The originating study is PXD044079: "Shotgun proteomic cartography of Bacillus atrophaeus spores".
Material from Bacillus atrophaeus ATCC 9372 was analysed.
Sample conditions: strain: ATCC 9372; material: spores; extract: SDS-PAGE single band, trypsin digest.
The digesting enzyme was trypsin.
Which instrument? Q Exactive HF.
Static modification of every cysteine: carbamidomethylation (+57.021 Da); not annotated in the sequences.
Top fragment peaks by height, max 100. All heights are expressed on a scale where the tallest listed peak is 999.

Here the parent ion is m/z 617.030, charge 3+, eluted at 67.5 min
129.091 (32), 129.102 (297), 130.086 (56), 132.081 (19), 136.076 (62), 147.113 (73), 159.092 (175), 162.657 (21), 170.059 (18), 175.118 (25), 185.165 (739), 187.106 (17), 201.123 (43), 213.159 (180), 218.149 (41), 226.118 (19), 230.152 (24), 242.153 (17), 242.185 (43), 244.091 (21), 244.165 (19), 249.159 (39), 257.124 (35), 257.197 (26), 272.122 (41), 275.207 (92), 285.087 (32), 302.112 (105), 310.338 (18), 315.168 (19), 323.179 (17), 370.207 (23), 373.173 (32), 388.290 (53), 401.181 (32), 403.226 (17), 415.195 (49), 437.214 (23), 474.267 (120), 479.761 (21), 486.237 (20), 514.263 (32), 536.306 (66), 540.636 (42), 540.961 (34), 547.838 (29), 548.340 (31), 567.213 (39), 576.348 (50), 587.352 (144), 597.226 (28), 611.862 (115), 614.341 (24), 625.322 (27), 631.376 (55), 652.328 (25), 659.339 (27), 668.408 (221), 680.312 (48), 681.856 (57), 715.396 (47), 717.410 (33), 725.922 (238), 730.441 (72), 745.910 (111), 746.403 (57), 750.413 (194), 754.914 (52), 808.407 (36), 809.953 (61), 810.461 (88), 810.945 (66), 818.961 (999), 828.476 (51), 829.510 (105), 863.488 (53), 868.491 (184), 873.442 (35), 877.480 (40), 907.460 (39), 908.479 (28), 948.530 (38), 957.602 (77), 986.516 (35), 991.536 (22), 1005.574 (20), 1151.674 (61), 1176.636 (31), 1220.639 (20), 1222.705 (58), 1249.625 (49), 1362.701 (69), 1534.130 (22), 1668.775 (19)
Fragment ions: 129.102 y1-H2O, 130.086 y1-NH3, 147.113 y1, 159.092 Imm-W, 185.165 a2, 213.159 b2, 242.185 int. LK, 244.091 int. NE, 257.197 y2-H2O, 275.207 y2, 302.112 int. WD, 323.179 int. GHK, 388.290 y3, 401.181 int. VWD, 415.195 int. WDI, 514.263 b4, 547.838 y9^2, 548.340 y9^2 13C, 576.348 y10^2, 611.862 y11^2, 614.341 y5-NH3, 631.376 y5, 668.408 y12^2, 717.410 y13-NH3^2, 725.922 y13^2, 730.441 y6, 809.953 y14-H2O^2, 810.461 y14-H2O^2 13C, 818.961 y14^2, 829.510 y7, 868.491 y15^2, 957.602 y8, 1151.674 y10, 1222.705 y11
Sequences that fit:
1) IVWDIAGHKVVNELKK | near certain
Bonds covered: 14 of 15
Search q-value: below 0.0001
Protein: Glycerol dehydrogenase (gldA, A0ABM5LTC0)
Protein's organism: Bacillus atrophaeus
Order not fixed by the main ion series: N12-E13
Likely co-fragmented peptide: GDVTKKEDLLYIANAAK, 3+, precursor 617.00. Ions: 218.149 y2, 272.122 b3, 373.173 b4, 403.226 y4, 474.267 y5, 587.352 y6, 750.413 y7, 986.516 b9